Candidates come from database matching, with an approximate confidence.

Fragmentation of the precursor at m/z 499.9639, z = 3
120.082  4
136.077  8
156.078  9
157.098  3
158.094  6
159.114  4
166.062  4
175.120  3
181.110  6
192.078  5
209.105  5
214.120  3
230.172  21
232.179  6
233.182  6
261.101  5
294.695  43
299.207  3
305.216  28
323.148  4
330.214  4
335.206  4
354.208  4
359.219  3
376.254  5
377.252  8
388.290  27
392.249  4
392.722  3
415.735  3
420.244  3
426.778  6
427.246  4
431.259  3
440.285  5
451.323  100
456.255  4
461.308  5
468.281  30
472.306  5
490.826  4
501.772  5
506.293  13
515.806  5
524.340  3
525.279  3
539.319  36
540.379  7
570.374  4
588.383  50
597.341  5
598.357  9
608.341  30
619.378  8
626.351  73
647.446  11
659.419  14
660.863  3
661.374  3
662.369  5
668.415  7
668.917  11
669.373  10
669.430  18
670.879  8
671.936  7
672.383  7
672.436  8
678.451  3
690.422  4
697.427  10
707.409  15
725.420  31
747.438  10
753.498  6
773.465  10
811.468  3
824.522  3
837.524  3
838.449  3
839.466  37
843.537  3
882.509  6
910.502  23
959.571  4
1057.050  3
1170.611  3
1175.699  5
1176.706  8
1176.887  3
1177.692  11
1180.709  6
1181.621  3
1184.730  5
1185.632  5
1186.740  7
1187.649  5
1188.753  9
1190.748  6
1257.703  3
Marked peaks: {"451.323": "y1", "588.383": "y2", "294.695": "y2++", "659.419": "y3", "330.214": "y3++", "773.465": "y4", "959.571": "y6", "515.806": "y7++", "468.281": "b1", "539.319": "b2", "626.351": "b3", "725.420": "b4", "839.466": "b5", "910.502": "b6", "570.374": "y2-H2O", "608.341": "b3-H2O", "707.409": "b4-H2O", "440.285": "a1", "598.357": "a3", "697.427": "a4", "811.468": "a5", "882.509": "a6", "181.110": "internal-AH-CO", "209.105": "internal-AH", "214.120": "internal-VN", "323.148": "internal-NAH", "136.077": "imm(Y)", "305.216": "whole tag"}
Proposed sequence: [TMTpro]-YASVNAHK[TMTpro]
Est. probability: 99%
Chemical formula: C55[13C]14H110N14[15N]4O18; Precursor error: +6.8 ppm; Backbone bonds with an ion: 7 of 7; Taxon: Mus musculus; Neutral mass: 1496.870 Da; Order not fixed by the main ion series: none

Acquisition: The sample material stems from Mus musculus. Sample conditions: run type: fraction series; material: hippocampus; fraction: 6. Protein digestion was performed with trypsin. Acquisition details: instrument Orbitrap Exploris 480, fragmentation HCD.